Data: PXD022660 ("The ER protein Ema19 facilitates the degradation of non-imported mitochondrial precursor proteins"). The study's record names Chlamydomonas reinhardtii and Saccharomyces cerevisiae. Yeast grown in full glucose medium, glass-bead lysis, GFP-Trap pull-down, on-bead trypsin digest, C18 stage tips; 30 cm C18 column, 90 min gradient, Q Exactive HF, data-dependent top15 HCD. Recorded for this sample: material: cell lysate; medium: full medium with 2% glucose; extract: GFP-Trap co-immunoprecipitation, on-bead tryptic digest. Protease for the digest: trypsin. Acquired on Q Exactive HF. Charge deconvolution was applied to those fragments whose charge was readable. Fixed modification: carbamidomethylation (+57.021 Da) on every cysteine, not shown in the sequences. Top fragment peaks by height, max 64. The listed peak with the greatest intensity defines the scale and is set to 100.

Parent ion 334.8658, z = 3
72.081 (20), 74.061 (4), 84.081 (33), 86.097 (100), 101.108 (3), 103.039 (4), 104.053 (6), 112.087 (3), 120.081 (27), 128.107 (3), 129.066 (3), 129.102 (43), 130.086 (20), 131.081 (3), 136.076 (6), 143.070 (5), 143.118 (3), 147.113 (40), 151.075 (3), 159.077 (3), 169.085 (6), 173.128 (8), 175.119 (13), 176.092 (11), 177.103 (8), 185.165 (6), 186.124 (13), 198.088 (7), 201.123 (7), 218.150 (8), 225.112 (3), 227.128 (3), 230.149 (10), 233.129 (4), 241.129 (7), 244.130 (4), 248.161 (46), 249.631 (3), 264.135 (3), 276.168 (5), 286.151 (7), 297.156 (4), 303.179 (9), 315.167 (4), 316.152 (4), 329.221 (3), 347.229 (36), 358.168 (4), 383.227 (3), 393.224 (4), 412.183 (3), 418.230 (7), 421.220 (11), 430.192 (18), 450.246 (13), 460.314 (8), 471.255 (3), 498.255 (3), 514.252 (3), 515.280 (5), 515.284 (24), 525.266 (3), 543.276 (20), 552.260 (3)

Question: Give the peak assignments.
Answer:
- 72.081: imm(V)
- 74.061: y1²⁺
- 84.081: imm(K-NH3)
- 86.097: imm(L/I)
- 101.108: imm(K)
- 129.102: y1-H2O
- 130.086: y1-NH3
- 147.113: y1
- 173.128: int. VT-CO
- 186.124: b2
- 201.123: int. VT
- 230.149: y2-H2O
- 248.161: y2
- 297.156: b3-H2O
- 315.167: b3
- 329.221: y3-H2O
- 347.229: y3
- 412.183: b4-H2O
- 430.192: b4
- 460.314: y4
- 515.284: a5
- 525.266: b5-H2O
- 543.276: b5

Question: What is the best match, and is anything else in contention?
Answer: GKEDLLVTK (prob. 0.99)

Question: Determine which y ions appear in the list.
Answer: y1, y2, y3 and y4.

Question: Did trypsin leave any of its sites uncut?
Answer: 1; cleavage was missed after K2.

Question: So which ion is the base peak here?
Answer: The ion observed at m/z 86.097 is imm(L/I). It represents the immonium ion of leucine or isoleucine.

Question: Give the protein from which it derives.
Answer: rRNA 2'-O-methyltransferase fibrillarin (NOP1, P15646, Saccharomyces cerevisiae), residues 101 to 109.